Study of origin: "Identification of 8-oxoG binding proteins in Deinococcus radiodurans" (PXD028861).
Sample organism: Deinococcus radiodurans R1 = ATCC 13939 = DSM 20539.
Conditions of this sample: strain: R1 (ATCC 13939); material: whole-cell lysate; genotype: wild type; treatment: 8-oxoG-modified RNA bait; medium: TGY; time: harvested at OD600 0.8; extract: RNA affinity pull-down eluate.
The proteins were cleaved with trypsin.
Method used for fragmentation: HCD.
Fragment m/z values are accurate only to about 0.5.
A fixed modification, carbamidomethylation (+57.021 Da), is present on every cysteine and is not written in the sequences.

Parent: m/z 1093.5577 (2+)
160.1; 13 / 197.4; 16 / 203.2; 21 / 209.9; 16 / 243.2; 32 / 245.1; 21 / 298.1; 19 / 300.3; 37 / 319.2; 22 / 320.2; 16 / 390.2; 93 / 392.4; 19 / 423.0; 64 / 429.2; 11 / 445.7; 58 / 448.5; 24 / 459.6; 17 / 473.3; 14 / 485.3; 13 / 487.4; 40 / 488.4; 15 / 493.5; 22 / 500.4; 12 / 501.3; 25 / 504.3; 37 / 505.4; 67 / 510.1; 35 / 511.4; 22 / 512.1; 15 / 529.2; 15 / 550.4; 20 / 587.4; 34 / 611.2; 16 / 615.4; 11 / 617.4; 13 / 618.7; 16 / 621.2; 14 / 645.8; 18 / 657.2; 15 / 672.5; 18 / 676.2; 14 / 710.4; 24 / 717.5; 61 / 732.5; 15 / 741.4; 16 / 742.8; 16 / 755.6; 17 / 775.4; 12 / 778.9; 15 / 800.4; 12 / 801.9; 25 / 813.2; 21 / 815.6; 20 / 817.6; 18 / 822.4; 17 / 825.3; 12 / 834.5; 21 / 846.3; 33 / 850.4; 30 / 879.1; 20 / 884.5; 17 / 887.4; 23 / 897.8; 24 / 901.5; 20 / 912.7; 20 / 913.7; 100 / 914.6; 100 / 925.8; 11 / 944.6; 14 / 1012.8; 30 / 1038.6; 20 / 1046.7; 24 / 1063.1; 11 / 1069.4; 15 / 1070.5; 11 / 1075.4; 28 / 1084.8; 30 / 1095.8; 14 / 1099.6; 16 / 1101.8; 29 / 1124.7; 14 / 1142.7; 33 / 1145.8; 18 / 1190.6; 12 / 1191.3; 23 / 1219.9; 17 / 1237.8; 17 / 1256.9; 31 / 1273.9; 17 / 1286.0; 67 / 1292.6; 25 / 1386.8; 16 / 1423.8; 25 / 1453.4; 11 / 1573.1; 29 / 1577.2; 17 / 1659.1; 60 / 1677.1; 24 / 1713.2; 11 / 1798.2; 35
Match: LGGQTASGQTADSVPVVLN(deam)ASGR [good]
Mods: deamidation on N19; Calculated mass: 2185.0975 Da; Precursor mass error: +1.5 ppm; Protein match: DNA topoisomerase 1 (topA, Q9RUL0)
Matched peaks: 319.2 [y3+], 390.2 [y4+], 500.4 [a6+], 505.4 [y5+], 511.4 [b6-NH3+], 587.4 [a7+], 615.4 [b7+], 618.7 [y6+], 672.5 [b8+], 717.5 [y7+], 800.4 [b9+], 884.5 [b10-NH3+], 901.5 [b10+], 913.7 [y9+], 1012.8 [y10+], 1084.8 [parent-H2O++], 1273.9 [b14+], 1286.0 [y13+], 1386.8 [y14+], 1659.1 [y17+]